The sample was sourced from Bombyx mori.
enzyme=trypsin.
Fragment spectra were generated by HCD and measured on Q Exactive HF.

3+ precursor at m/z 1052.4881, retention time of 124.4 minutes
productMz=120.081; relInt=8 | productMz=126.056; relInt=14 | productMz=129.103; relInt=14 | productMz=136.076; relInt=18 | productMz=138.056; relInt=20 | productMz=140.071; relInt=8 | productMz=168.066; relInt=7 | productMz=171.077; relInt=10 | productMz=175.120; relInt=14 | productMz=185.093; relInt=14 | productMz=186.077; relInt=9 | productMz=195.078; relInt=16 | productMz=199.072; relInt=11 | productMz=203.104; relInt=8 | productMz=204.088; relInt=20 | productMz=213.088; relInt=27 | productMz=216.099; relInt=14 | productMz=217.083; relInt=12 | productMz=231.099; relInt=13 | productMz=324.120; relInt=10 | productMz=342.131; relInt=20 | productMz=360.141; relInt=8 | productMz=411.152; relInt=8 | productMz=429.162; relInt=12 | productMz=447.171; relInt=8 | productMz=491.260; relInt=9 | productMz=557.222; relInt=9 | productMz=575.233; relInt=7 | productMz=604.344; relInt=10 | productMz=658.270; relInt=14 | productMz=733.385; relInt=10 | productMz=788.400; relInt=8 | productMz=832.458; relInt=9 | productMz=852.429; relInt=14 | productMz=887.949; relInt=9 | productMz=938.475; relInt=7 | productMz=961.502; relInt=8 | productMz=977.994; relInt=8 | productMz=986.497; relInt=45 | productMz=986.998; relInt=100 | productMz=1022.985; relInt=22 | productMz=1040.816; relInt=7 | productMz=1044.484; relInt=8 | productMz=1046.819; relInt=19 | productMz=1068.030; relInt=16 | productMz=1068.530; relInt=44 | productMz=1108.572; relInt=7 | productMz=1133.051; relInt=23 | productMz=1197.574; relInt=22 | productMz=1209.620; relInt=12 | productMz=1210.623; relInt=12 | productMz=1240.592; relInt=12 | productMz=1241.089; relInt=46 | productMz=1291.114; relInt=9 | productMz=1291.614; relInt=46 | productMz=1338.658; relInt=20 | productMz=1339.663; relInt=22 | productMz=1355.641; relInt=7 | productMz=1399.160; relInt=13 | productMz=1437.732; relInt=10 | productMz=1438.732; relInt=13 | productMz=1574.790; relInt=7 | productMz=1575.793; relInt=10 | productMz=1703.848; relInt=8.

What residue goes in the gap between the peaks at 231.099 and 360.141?
The interval measures 129.042 and matches glutamate (E), residue mass 129.043.

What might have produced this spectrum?
ETESQTSEEYPTAGAHVETFEVEIQTSR - confident

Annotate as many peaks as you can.
* 120.081 = immonium F
* 136.076 = immonium Y
* 175.120 = y1
* 203.104 = a2
* 213.088 = b2-H2O
* 231.099 = b2
* 342.131 = b3-H2O
* 360.141 = b3
* 429.162 = b4-H2O
* 447.171 = b4
* 491.260 = y4
* 557.222 = b5-H2O
* 575.233 = b5
* 604.344 = y5
* 658.270 = b6-H2O
* 733.385 = y6
* 832.458 = y7
* 961.502 = y8
* 986.497 = y18 2+
* 986.998 = y18 2+ isotope
* 1046.819 = precursor-NH3 3+
* 1068.030 = y19 2+
* 1108.572 = y9
* 1209.620 = y10
* 1210.623 = y10 isotope
* 1240.592 = y22 2+
* 1291.114 = y23 2+
* 1338.658 = y11
* 1339.663 = y11 isotope
* 1437.732 = y12
* 1438.732 = y12 isotope
* 1574.790 = y13
* 1575.793 = y13 isotope

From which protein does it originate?
Nesprin-1 (A0A8R2LZE5), residues 14201 to 14228 (not unique: other genes encoding it, 8).

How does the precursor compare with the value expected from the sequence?
m/z (calc) = 1052.4811; error = +6.7 ppm.

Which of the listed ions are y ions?
y1, y4, y5, y6, y7, y8, y9, y10, y11, y12, y13, y18, y19, y22 and y23.